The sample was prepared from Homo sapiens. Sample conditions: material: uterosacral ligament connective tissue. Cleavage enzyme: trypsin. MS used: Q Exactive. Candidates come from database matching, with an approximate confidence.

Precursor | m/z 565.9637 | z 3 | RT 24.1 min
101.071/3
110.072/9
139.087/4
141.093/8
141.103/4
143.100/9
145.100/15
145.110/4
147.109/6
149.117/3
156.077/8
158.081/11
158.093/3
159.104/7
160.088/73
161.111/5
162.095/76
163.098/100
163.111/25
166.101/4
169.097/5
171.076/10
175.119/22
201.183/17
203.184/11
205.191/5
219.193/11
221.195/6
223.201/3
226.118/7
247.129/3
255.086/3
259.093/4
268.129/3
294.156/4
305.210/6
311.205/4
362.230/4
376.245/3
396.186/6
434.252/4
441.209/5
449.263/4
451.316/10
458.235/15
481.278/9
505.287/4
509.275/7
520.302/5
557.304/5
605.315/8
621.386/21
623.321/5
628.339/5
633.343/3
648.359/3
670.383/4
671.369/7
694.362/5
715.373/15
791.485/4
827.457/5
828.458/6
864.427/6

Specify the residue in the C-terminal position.
R, that is, arginine.

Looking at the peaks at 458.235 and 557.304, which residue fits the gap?
Measured gap 99.069 versus residue mass 99.068: a match to valine (V).

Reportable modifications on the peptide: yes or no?
Yes, the peptide carries an iTRAQ 8-plex tag on the N-terminus.

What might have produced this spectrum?
[iTRAQ8plex]-GSSSATSVSAVPADR
Certainty: 99%
Alternative assignments: none in contention

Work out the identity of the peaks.
ion	m/z
y1	175.119
y4	458.235
y7	715.373
b4-18	605.315
b7-18	864.427
cleaved tag	305.210
y6	628.339
b5	694.362
b4	623.321
y4-17	441.209
y5	557.304
b2	449.263
b1	362.230
y1-17	158.093